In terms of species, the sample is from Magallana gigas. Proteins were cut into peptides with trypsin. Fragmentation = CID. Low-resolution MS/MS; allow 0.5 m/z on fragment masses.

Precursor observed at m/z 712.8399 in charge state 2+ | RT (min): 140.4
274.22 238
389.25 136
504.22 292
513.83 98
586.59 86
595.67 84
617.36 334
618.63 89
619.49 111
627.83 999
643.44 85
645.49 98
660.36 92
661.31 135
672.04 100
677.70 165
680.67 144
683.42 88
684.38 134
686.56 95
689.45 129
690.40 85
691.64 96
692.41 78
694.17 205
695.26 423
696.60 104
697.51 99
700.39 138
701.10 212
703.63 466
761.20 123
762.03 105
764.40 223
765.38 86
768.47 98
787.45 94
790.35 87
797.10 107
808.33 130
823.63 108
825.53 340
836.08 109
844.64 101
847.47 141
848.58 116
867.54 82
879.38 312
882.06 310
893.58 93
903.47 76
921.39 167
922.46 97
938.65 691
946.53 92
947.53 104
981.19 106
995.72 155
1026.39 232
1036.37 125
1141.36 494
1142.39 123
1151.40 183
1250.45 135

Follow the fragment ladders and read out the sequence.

Converting the precursor at m/z 712.8399 (2+) to neutral mass gives 1423.665 Da.

Reading the y ions from the C-terminus, with water plus a proton (19.018) as the start:
y2 274.22: +255.20 = tentatively R + V, order unknown
y3 389.25: +115.03 = D
y4 504.22: +114.97 = D
y5 617.36: +113.14 = L/I
y6 764.40: +147.04 = F
y7 879.38: +114.98 = D
y8 1026.39: +147.01 = possibly F, or M(+15.99)
y9 1141.36: +114.97 = D
Gap from the last y ion to MH+: 283.31 = tentatively P + W, order unknown

b ladder, starting at 1.007 for a proton, read from the N-terminus:
b(n) 661.31: +660.30 = an unresolved gap
b(n) 808.33: +147.02 = F
b(n) 921.39: +113.06 = L/I
b(n) 1036.37: +114.98 = D
b(n) 1151.40: +115.03 = D
b(n) 1250.45: +99.05 = V
Final b -> MH+ less water: 156.21 = R

Partial sequence: [283.31]D[147.01]DFLDDVR. Read L as L or I.

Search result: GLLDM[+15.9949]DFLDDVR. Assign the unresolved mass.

GLL weighs 283.190, for the gap of 283.31.
M[+15.9949] weighs 147.035, for the gap of 147.01.
Peptide mass: 1423.665 Da (calculated).

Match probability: 0.99
Fragment assignments: 627.83 y10++, 1141.36 y9, 703.63 precursor-H2O++, 617.36 y5, 879.38 y7, 504.22 y4, 274.22 y2, 1026.39 y8, 764.40 y6, 1151.40 b10, 921.39 b8, 389.25 y3, 661.31 b6, 1250.45 b11, 684.38 y11++, 808.33 b7, 1036.37 b9, 1142.39 y9 isotope, 513.83 y8++, 922.46 b8 isotope, 790.35 b7-H2O, 765.38 y6 isotope, 903.47 b8-H2O